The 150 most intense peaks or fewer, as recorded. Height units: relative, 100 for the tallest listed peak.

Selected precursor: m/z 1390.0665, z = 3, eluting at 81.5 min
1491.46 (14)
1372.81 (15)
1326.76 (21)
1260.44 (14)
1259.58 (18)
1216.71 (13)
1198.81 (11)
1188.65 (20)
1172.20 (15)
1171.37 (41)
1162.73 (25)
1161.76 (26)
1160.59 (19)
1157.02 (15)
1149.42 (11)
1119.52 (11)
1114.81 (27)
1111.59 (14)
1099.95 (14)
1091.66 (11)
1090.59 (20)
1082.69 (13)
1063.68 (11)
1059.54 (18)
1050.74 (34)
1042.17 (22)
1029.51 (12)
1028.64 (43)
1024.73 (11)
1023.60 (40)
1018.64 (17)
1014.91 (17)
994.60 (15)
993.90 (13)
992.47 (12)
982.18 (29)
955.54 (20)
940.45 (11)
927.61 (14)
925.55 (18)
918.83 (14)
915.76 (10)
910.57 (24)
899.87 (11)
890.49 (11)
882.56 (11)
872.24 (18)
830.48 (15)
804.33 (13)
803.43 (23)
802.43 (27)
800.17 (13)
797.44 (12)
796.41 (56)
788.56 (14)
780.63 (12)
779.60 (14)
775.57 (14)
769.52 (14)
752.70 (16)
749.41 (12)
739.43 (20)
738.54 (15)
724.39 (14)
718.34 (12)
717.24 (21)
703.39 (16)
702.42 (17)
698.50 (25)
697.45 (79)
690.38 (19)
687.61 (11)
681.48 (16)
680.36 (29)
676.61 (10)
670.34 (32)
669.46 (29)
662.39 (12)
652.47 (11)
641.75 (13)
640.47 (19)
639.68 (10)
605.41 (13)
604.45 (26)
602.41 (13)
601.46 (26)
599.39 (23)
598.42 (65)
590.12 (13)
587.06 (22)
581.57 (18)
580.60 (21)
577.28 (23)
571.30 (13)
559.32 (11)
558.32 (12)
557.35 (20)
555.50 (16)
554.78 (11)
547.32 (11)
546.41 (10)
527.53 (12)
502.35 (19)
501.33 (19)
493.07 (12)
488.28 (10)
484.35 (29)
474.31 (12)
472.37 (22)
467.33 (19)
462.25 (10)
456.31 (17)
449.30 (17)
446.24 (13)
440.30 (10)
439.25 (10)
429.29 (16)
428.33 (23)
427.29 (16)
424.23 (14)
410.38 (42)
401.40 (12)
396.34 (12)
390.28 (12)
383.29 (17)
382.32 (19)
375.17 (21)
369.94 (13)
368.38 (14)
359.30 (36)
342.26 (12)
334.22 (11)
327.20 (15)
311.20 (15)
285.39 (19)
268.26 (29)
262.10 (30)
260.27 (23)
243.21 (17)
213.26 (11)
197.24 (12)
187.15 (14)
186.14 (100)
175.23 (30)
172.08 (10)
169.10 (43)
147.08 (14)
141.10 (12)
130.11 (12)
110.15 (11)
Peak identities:
  147.08 y_1
  260.27 y_2
  359.30 y_3
  472.37 y_4
  601.46 y_5
  702.42 y_6
  1028.64 y_9
  1188.65 y_10
  427.29 b_4
  484.35 b_5
  598.42 b_6
  697.45 b_7
  796.41 b_8
  910.57 b_9
  1023.60 b_10
  982.18 b_19++
  1050.74 b_20++
  1114.81 b_21++
  1171.37 b_22++
  130.11 y_1-NH3
  342.26 y_3-NH3
  410.38 b_4-NH3
  467.33 b_5-NH3
  830.48 y_7 or y_15++
  110.15 imm. H
  599.39 b_6 13C
  602.41 y_5 13C
  698.50 b_7 13C
  797.44 b_8 13C
  1024.73 b_10 13C
  1029.51 y_9 13C
Potential peptides:
1. AAVK[+57.0215]GNVVNLSLGFSHPVDHQLPAGITAEC[+57.0215]PTQTEIVLK 0.60
2. [+57.0215]-AAVKGNVVNLSLGFSHPVDHQLPAGITAEC[+57.0215]PTQTEIVLK 0.15
The fragments leave the site open.

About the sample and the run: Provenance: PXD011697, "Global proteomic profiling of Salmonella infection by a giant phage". Sample details: organism: Salmonella enterica serovar Typhimurium; material: cells; medium: M9CA medium with glucose. Digestion was done with trypsin. MS/MS acquired on Orbitrap Fusion Lumos. Fragments were measured at unit resolution, so match them within 0.5 m/z.